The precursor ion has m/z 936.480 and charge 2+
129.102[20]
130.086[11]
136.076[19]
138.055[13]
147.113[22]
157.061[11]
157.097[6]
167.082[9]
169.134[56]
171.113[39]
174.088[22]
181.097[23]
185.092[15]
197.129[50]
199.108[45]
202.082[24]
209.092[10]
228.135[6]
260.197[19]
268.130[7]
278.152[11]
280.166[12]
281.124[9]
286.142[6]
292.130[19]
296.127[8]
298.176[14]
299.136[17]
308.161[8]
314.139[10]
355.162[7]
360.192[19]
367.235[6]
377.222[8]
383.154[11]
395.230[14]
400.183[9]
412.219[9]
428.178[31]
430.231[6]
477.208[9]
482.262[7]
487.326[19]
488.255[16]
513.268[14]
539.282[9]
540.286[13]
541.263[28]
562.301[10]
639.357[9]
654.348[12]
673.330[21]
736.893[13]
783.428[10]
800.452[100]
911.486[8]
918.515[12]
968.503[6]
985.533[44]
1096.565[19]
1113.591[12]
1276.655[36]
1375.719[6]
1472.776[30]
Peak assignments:
147.113	y1
260.197	y2
487.326	y4
800.452	y7
985.533	y9
1113.591	y10
1276.655	y11
1375.719	y12
1472.776	y13
736.893	y13^2+
202.082	b2
299.136	b3
400.183	b4
129.102	y1-H2O
130.086	y1-NH3
783.428	y7-NH3
911.486	y8-NH3
968.503	y9-NH3
1096.565	y10-NH3
281.124	b3-H2O
383.154	b4-NH3
174.088	a2
157.097	internal SP-CO
167.082	internal SP-H2O
169.134	internal PV-CO
171.113	internal PT-CO
181.097	internal PT-H2O
185.092	internal SP
197.129	internal PV
199.108	internal PT
228.135	internal NI
268.130	internal SPT-H2O
280.166	internal TPV-H2O
286.142	internal SPT
292.130	internal YQ
298.176	internal TPV
360.192	internal PVY
395.230	internal PTPV
428.178	internal PSEN
477.208	internal YQGQ
488.255	internal PVYQ
541.263	internal PSENI
654.348	internal PSENIL
673.330	internal PVYQGQ
136.076	immonium Y
Assignment: NSPTPVYQGQPSENILK
Confidence: 0.99
Modified residues: none | Elemental formula: C82H130N22O28 | Explained intensity: 84% | Bond coverage: 11 of 16 | Protein match: Nickel/cobalt efflux system (TDE_0116, Q73RH2) | Location: 32-48 | Taxon: Treponema denticola | Neutral mass: 1870.945 Da | Order not fixed by the main ion series: N1-S2, G9-Q10, P11-E13, N14-I15

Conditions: Species of origin: Treponema denticola ATCC 35405. Sample details: strain: ATCC 35405. Protein digestion was performed with trypsin. Peptides were fragmented with HCD and the spectra were recorded on Q Exactive.